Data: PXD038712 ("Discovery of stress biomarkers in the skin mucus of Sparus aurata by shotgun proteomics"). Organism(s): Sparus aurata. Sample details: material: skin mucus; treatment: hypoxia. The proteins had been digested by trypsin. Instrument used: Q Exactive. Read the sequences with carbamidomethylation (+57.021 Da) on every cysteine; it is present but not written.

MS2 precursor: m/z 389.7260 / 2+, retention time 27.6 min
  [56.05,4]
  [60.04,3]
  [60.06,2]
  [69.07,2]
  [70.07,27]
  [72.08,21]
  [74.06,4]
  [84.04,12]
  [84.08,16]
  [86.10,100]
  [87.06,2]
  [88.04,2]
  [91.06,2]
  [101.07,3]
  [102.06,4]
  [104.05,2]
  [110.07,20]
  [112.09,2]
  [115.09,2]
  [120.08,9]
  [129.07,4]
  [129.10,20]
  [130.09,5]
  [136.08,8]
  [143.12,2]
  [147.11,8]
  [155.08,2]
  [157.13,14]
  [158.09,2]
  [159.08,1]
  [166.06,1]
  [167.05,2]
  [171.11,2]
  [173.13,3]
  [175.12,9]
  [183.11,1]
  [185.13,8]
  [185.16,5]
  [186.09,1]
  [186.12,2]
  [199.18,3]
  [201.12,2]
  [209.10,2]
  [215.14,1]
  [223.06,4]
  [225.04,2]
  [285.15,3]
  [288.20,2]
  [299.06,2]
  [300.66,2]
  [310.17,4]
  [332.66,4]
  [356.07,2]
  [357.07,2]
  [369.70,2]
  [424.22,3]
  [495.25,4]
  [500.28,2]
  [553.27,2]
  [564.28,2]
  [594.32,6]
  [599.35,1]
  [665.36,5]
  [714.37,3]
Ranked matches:
1. LAVANYK (prob. 99%)
Modified residues: none
Calculated mass: 777.4385 Da
Precursor mass error: -1.3 ppm
Intensity explained: 58%
Backbone bonds with an ion: 6 of 6
Neutral mass: 777.437 Da
Labelled peaks: 72.08 is V immonium | 84.08 is K-NH3 immonium | 86.10 is L/I immonium | 87.06 is N immonium | 129.10 is y(1)-H2O | 130.09 is y(1)-NH3 | 136.08 is Y immonium | 143.12 is internal AV-CO | 147.11 is y(1) | 157.13 is a(2) | 158.09 is internal AN-CO | 171.11 is internal AV | 185.13 is b(2) | 186.09 is internal AN | 285.15 is internal VAN | 310.17 is y(2) | 424.22 is y(3) | 495.25 is y(4) | 594.32 is y(5) | 665.36 is y(6)